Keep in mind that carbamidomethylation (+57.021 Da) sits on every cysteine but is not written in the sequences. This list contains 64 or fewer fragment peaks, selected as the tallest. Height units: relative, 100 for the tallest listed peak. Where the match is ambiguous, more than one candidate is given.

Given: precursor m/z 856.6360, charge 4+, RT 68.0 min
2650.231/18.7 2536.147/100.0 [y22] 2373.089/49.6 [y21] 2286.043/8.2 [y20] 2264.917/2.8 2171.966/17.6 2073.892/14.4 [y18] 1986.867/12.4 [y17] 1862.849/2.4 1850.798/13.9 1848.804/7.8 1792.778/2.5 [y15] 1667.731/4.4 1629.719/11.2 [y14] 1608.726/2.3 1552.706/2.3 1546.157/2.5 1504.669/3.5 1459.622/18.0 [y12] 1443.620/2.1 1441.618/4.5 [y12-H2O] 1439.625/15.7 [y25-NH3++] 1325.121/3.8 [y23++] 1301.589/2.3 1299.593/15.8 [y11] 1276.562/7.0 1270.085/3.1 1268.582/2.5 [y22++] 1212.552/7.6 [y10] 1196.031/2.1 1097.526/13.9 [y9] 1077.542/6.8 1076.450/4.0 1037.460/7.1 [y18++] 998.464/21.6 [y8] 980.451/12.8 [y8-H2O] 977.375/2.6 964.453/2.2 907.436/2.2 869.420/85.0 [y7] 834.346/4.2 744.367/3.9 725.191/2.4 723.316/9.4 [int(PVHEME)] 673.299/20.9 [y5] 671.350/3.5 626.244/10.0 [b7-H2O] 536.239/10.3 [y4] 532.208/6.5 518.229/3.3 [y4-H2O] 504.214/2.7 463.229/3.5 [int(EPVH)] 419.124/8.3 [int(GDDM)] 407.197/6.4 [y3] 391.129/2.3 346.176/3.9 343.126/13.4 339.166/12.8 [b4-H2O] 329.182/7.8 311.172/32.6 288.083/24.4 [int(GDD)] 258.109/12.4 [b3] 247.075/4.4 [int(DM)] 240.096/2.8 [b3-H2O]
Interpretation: EAGVGDDMIYSIVSHGYGLCSDVEPVHEMEK
Probability correct: 99%
Not ruled out: none
PTMs: only the fixed ones
Explained intensity: 73%
Precursor neutral mass: 3422.515 Da

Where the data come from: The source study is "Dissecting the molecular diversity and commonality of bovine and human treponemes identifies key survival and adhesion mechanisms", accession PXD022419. Recorded for this sample: organism: Treponema phagedenis; material: cell pellet. enzyme=trypsin. The peptides were measured on Q Exactive.